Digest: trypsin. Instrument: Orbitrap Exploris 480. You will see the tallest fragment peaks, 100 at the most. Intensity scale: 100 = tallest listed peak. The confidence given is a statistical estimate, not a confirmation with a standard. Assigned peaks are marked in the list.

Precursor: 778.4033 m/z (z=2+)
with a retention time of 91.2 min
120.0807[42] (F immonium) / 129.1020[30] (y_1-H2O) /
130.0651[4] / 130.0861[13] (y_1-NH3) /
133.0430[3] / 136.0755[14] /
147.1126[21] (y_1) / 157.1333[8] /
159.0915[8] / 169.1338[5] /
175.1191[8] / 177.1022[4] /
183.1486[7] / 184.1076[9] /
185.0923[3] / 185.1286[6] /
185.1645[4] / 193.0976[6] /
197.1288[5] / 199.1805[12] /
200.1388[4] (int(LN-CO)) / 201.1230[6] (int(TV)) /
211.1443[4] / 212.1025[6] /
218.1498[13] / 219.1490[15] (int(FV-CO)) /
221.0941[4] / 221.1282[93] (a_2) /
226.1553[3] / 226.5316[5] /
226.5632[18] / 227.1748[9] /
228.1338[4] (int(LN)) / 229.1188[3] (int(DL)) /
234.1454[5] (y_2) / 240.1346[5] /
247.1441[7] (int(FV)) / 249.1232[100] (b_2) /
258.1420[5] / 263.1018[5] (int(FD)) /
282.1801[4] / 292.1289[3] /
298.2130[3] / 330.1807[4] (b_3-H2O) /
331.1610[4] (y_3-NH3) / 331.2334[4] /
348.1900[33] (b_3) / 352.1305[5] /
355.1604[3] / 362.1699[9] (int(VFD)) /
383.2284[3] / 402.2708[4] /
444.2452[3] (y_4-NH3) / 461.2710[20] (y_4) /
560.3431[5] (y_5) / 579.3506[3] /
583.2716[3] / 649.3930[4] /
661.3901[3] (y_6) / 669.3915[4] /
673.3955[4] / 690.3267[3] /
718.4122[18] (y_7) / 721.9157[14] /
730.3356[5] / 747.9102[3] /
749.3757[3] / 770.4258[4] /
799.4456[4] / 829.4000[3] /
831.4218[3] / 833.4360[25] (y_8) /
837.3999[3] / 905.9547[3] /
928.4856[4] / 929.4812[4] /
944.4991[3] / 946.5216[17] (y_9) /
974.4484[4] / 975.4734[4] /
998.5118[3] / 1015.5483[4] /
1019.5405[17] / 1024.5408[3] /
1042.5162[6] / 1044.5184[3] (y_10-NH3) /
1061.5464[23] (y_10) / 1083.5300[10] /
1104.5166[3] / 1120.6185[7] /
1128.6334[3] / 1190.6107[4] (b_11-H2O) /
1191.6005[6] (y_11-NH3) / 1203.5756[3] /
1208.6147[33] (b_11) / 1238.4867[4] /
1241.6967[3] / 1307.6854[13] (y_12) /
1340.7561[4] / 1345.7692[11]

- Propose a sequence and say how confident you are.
  TFVFDLDGTVLNSK [0.99]

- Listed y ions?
  y1, y2, y4, y5, y6, y7, y8, y9, y10 and y12.

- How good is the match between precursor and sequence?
  We calculate m/z 778.4038, so the error is -0.6 ppm.

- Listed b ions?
  b2, b3 and b11.